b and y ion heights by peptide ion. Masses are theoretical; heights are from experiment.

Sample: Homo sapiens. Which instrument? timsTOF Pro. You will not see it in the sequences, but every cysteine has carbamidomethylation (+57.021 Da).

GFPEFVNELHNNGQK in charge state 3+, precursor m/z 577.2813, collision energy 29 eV
1) 405.714/519 (y7++)
2) 446.236/773 (y4)
3) 527.257/539 (y9++)
4) 560.279/986 (y5)
5) 650.326/999 (y11++)
6) 697.338/739 (y6)
7) 714.847/60 (y12++)
8) 763.373/873 (y13++)
9) 810.422/446 (y7)
10) 939.464/346 (y8)
11) 1053.507/433 (y9)
12) 1152.576/626 (y10)

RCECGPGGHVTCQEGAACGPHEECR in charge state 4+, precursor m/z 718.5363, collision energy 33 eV
1) 335.150/417 (y2)
2) 409.158/502 (b7++)
3) 464.192/999 (y3)
4) 506.198/688 (b9++)
5) 522.703/613 (y8++)
6) 555.732/45 (b10++)
7) 558.221/381 (y9++)
8) 606.212/768 (b4)
9) 622.251/613 (y11++)
10) 686.772/367 (y12++)
11) 730.294/442 (y5)
12) 827.346/402 (y6)
13) 843.333/356 (b15++)
14) 874.329/442 (b8)
15) 881.341/316 (y15++)
16) 884.368/341 (y7)
17) 930.875/417 (y16++)
18) 994.385/467 (b18++)
19) 1011.388/346 (b9)

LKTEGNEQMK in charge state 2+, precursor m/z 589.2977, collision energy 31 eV
1) 406.212/594 (y3)
2) 649.297/810 (y5)
3) 706.319/999 (y6)
4) 835.361/846 (y7)
5) 936.409/378 (y8)
6) 1064.504/351 (y9)

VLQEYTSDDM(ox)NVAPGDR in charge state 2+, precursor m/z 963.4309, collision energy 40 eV
1) 444.220/738 (y4)
2) 515.257/567 (y5)
3) 614.326/792 (y6)
4) 633.324/81 (b5)
5) 728.369/999 (y7)
6) 734.372/81 (b6)
7) 990.431/333 (y9)

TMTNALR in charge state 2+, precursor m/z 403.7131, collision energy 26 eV
1) 288.203/185 (y2)
2) 359.240/392 (y3)
3) 473.283/379 (y4)
4) 574.331/999 (y5)
5) 705.371/461 (y6)

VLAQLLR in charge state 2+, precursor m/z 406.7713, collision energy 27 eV
1) 213.160/248 (b2)
2) 288.203/225 (y2)
3) 401.287/148 (y3)
4) 529.346/254 (y4)
5) 600.383/999 (y5)
6) 713.467/513 (y6)

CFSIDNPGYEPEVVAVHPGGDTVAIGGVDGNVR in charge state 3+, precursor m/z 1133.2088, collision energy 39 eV
1) 445.252/904 (y4)
2) 508.222/685 (b4)
3) 623.249/580 (b5)
4) 737.292/999 (b6)
5) 773.390/609 (y8)
6) 891.367/371 (b8)
7) 895.961/951 (y19++)
8) 957.511/828 (y10)
9) 1054.430/666 (b9)
10) 1108.077/638 (y23++)
11) 1183.472/599 (b10)
12) 1254.130/209 (y25++)
13) 1282.641/695 (y26++)
14) 1331.167/875 (y27++)
15) 1388.188/342 (y28++)
16) 1445.702/638 (y29++)
17) 1477.187/685 (b29++)
18) 1545.760/723 (y31++)

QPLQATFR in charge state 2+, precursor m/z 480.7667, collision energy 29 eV
1) 339.203/929 (b3)
2) 423.235/999 (y3)
3) 494.272/782 (y4)
4) 622.331/496 (y5)
5) 735.415/287 (y6)
6) 832.468/767 (y7)

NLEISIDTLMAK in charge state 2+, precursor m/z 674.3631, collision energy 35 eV
1) 357.177/999 (b3)
2) 470.261/106 (b4)
3) 678.349/407 (y6)
4) 791.433/376 (y7)
5) 878.465/654 (y8)
6) 991.549/398 (y9)
7) 1120.592/362 (y10)
8) 1233.676/354 (y11)

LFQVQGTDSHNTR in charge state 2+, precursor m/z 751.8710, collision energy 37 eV
1) 261.160/999 (b2)
2) 389.218/491 (b3)
3) 488.287/491 (b4)
4) 527.268/559 (y4)
5) 614.300/940 (y5)
6) 729.327/195 (y6)
7) 830.375/288 (y7)
8) 887.397/550 (y8)
9) 1015.455/703 (y9)
10) 1114.524/999 (y10)
11) 1242.582/677 (y11)

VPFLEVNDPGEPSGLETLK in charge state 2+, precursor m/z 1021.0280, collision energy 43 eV
1) 260.197/461 (y2)
2) 344.197/255 (b3)
3) 457.281/511 (b4)
4) 490.287/430 (y4)
5) 586.324/995 (b5)
6) 603.371/381 (y5)
7) 660.393/417 (y6)
8) 685.392/999 (b6)
9) 747.425/363 (y7)
10) 799.435/327 (b7)
11) 844.477/650 (y8)
12) 914.462/757 (b8)
13) 973.520/314 (y9)
14) 1030.542/300 (y10)
15) 1068.536/237 (b10)
16) 1127.594/497 (y11)
17) 1197.579/497 (b11)
18) 1242.621/354 (y12)
19) 1356.664/345 (y13)
20) 1455.733/206 (y14)
21) 1551.769/417 (b15)
22) 1584.775/233 (y15)
23) 1680.812/278 (b16)

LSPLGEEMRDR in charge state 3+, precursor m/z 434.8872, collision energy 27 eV
1) 418.190/173 (y6++)
2) 446.701/262 (y7++)
3) 503.243/999 (y8++)
4) 551.769/729 (y9++)
5) 577.287/89 (y4)
6) 595.285/183 (y10++)
7) 706.330/84 (y5)
8) 892.394/71 (y7)
9) 1005.478/94 (y8)

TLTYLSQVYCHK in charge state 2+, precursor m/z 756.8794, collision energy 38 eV
1) 479.250/999 (b4)
2) 706.334/782 (y5)
3) 921.425/589 (y7)
4) 1034.509/77 (y8)
5) 1298.620/496 (y10)

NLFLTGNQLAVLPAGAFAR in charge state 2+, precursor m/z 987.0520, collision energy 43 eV
1) 375.203/613 (b3)
2) 488.287/696 (b4)
3) 589.334/439 (b5)
4) 592.320/454 (y6)
5) 646.356/325 (b6)
6) 689.373/855 (y7)
7) 802.457/999 (y8)
8) 888.457/174 (b8)
9) 901.525/553 (y9)
10) 972.562/689 (y10)
11) 1001.541/159 (b9)
12) 1072.579/416 (b10)
13) 1085.647/734 (y11)
14) 1171.647/560 (b11)
15) 1284.731/68 (b12)
16) 1327.748/643 (y13)
17) 1384.770/424 (y14)
18) 1485.817/151 (y15)